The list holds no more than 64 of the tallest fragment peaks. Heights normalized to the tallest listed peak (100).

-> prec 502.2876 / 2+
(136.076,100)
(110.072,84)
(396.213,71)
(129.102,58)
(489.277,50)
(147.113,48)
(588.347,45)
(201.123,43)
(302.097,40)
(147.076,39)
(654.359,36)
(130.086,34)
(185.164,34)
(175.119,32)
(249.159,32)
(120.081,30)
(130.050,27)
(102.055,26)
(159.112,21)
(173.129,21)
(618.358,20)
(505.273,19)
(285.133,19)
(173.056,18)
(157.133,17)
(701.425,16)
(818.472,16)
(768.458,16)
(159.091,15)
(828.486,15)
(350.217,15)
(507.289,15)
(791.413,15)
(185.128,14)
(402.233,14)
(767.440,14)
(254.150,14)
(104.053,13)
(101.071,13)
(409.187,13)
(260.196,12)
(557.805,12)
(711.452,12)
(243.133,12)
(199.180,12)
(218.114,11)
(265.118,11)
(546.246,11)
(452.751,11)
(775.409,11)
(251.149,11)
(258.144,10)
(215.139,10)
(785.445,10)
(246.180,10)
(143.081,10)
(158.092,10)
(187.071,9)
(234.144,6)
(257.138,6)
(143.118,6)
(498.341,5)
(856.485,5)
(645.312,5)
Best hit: VLHFFNVK
Est. probability: 0.99
Theoretical neutral mass: 1002.5651 Da
Mass error: -4.4 ppm
Intensity explained: 39%
Backbone bonds with an ion: 6 of 7
From protein: Protein transport protein Sec24D (SEC24D, O94855)
Position in protein: 493-500
Observed mass: 1002.561 Da
Labelled peaks:
- y1, 147.113
- y2, 246.180
- y4, 507.289
- y4++, 254.150
- y5, 654.359
- y6, 791.413
- y6++, 396.213
- y7++, 452.751
- b3, 350.217
- y1-H2O, 129.102
- y1-NH3, 130.086
- y4-H2O, 489.277
- a2, 185.164
- int. FFN, 409.187
- int. HFFN, 546.246
- Imm-H, 110.072
- Imm-F, 120.081

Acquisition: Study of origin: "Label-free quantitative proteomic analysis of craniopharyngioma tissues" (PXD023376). Derived from Homo sapiens. Frozen tumor tissue digested with trypsin; label-free nanoLC-MS/MS on Ultimate 3000 RSLC with EASY-Spray C18 50 cm column coupled to Q Exactive Plus, data-dependent top-15 HCD acquisition. The sample: material: tumor tissue; clinical group: adamantinomatous craniopharyngioma. Proteins were cut into peptides with trypsin. Fragmentation: HCD; instrument: Q Exactive Plus.